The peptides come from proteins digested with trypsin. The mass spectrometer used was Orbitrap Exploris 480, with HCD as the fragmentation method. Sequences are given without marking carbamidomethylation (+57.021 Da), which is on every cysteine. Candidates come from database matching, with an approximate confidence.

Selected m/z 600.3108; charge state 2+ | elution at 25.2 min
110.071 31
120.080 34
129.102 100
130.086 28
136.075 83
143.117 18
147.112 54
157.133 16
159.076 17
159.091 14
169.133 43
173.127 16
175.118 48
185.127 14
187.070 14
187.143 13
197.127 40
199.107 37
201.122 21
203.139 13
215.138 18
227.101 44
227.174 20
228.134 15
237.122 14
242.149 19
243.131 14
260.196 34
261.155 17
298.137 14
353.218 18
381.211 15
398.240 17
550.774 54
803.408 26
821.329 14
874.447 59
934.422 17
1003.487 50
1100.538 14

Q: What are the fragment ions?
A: y(1)+ +K = 147.112, y(2)+ +L = 260.196, y(7)+ = 803.408, y(8)+ +A = 874.447, y(9)+ +E = 1003.487, y(10)+ +P = 1100.538, y(10)++ = 550.774, b(2)+ +VP = 197.127, y(1)-H2O+ = 129.102, y(1)-NH3+ = 130.086, a(2)+ = 169.133, internal-PEA = 298.137

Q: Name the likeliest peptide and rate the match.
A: VPEAGEDLELK 99%

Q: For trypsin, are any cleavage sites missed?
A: There are none.

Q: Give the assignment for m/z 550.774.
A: The peak at m/z 550.774 is y(10)++: the last 10 residues (PEAGEDLELK), charge 2+.

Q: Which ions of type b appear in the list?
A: b2.

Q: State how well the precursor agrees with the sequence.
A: Calculated m/z 600.3113 implies an error of -0.9 ppm.